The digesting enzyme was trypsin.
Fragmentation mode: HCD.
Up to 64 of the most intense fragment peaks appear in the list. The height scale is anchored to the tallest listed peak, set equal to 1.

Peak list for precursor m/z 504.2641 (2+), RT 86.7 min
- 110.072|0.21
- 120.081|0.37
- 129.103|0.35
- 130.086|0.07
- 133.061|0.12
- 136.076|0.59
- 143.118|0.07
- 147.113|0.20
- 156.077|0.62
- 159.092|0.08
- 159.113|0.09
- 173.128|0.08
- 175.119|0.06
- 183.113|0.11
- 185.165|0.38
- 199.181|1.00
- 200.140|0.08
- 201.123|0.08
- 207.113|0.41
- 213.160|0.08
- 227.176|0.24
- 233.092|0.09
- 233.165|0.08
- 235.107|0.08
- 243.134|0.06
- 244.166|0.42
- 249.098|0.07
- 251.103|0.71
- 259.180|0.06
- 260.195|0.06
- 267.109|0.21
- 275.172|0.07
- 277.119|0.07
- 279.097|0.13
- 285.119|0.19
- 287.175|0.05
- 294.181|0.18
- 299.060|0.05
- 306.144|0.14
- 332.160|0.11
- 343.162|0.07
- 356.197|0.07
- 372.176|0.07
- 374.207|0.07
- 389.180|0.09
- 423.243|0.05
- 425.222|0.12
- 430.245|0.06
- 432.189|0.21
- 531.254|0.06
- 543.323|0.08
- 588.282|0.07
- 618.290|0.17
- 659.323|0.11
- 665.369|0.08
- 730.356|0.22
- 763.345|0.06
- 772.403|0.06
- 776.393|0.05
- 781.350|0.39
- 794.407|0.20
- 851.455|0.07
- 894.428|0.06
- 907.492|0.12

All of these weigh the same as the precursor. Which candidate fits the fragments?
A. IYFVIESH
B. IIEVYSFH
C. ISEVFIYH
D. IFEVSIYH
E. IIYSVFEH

The answer is E, IIYSVFEH.

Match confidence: 0.99
Ions assigned: 110.072 immonium H, 120.081 immonium F, 136.076 immonium Y, 156.077 y1, 199.181 a2, 227.176 b2, 233.092 internal YS-H2O, 251.103 internal YS, 267.109 y2-H2O, 277.119 internal FE, 285.119 y2, 432.189 y3, 531.254 y4, 618.290 y5, 763.345 y6-H2O, 781.350 y6, 894.428 y7